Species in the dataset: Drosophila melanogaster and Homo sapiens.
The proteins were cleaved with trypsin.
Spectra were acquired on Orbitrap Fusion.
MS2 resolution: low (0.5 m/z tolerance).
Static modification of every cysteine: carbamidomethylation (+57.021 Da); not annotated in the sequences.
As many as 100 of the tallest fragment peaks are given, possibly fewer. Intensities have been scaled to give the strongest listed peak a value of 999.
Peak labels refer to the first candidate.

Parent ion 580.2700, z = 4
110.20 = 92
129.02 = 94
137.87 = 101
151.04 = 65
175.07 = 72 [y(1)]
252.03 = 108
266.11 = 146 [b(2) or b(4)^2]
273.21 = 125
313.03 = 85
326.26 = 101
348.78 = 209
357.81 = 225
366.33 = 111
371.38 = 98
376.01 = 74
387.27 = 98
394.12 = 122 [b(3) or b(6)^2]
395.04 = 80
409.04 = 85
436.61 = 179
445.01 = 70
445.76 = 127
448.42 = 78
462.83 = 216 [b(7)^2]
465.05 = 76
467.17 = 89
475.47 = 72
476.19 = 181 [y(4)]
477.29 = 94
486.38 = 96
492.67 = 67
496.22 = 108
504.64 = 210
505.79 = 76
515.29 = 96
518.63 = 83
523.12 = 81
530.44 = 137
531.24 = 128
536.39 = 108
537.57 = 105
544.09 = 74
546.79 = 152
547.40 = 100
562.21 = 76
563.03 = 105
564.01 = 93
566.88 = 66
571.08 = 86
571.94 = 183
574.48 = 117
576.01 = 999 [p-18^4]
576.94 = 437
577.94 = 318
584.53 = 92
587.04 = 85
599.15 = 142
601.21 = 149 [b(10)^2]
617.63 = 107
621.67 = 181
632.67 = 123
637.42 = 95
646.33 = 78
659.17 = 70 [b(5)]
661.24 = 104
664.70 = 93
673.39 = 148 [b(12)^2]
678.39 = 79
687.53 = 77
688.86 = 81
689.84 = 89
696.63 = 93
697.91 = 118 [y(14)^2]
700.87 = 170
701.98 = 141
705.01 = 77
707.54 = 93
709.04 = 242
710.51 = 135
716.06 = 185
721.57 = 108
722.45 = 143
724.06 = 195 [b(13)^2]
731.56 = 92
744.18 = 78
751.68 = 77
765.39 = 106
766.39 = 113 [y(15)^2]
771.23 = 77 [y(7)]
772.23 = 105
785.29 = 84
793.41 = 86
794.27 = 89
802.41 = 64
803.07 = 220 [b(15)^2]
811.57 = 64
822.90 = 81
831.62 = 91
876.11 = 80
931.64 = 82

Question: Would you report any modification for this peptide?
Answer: The answer is no.

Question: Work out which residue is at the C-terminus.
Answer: Arginine [R].

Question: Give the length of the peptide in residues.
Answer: 21 residues.

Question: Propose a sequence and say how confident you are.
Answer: HQQHQQHYGGSGTTGHTMVAR
P(correct): 99%
Other candidates: none in contention

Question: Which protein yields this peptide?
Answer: Transcription factor E2f1 (E2f1, Q27368, Drosophila melanogaster), residues 30 to 50.

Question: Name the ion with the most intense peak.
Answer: Peak m/z 576.01 -> p-18^4: the whole peptide after loss of water.

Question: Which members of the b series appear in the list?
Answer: b5, b7, b10, b12, b13 and b15.